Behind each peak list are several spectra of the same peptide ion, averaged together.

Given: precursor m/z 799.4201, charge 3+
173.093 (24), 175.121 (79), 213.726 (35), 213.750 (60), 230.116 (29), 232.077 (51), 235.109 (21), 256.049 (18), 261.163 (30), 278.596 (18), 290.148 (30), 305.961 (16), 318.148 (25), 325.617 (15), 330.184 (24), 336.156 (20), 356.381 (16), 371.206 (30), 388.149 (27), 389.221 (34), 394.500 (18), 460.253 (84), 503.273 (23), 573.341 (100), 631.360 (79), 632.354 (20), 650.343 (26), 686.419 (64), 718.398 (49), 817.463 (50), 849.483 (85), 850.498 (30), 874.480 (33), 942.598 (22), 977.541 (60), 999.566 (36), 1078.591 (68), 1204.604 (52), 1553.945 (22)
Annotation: y1 (175.12), y2 (290.15), y3 (389.22), y4 (460.25), y5 (573.34), y6 (686.42), y7 (849.48), y8 (977.54), y9 (1078.59), b3 (371.21), b5 (631.36), b6 (718.40), b7 (817.46), b8 (874.48), internal TQ (230.12), internal FI (261.16), b5 iso1 (632.35), y7 iso1 (850.50)
Hits:
1. RVDFISVGTN(+0.98)DLTQYILAVDR (99%)
Modified residues: deamidation on N10 | Calculated monoisotopic mass: 2395.2383 Da | Cleavages seen: 14 of 20 | Protein: Phosphoenolpyruvate-dependent phosphotransferase system (ptsP, P37177) | Protein positions: 611-631 | Residues whose order the peaks leave open: R1-D3, F4-I5, T9-L12

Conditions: The sample analysed here came from Escherichia coli. Fragmentation was carried out by HCD.